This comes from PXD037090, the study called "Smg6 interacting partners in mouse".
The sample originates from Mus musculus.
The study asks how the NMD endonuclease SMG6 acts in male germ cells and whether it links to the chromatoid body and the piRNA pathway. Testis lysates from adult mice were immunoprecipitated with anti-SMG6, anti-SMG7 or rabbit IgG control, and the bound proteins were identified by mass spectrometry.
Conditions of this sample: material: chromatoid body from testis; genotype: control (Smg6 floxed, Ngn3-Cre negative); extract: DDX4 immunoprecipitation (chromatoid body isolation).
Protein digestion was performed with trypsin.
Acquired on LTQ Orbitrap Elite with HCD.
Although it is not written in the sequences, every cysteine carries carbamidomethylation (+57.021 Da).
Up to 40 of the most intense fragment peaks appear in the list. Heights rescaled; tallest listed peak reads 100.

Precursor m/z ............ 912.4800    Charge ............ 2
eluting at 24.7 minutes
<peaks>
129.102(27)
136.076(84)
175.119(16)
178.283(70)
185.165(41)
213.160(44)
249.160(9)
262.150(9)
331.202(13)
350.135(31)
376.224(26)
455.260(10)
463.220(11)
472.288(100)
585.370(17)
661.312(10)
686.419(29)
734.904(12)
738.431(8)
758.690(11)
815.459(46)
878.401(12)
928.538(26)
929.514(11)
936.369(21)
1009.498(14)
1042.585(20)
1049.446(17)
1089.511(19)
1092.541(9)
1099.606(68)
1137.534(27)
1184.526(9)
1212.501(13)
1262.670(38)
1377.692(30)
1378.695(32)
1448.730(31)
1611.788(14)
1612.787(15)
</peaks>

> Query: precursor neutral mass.
By the relation M = (m/z − 1.00728) × 2, M is 1822.945 Da.

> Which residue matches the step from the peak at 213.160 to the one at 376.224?
A gap of 163.064 fits tyrosine (Y), residue mass 163.063.

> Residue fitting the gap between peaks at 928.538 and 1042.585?
The interval measures 114.047 and matches asparagine (N), residue mass 114.043.

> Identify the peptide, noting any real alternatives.
VLYADYGNIETLPLSR
How sure: 99%

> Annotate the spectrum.
175.119 y1, 262.150 y2, 472.288 y4, 585.370 y5, 686.419 y6, 815.459 y7, 928.538 y8, 1042.585 y9, 1099.606 y10, 1262.670 y11, 1377.692 y12, 1448.730 y13, 1611.788 y14, 213.160 b2, 376.224 b3, 1009.498 b9, 455.260 y4-NH3, 878.401 b8-H2O, 185.165 a2, 350.135 int. YAD, 463.220 int. LYAD, 136.076 imm. Y, 1378.695 y12 isotope, 1612.787 y14 isotope

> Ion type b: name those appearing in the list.
b2, b3 and b9.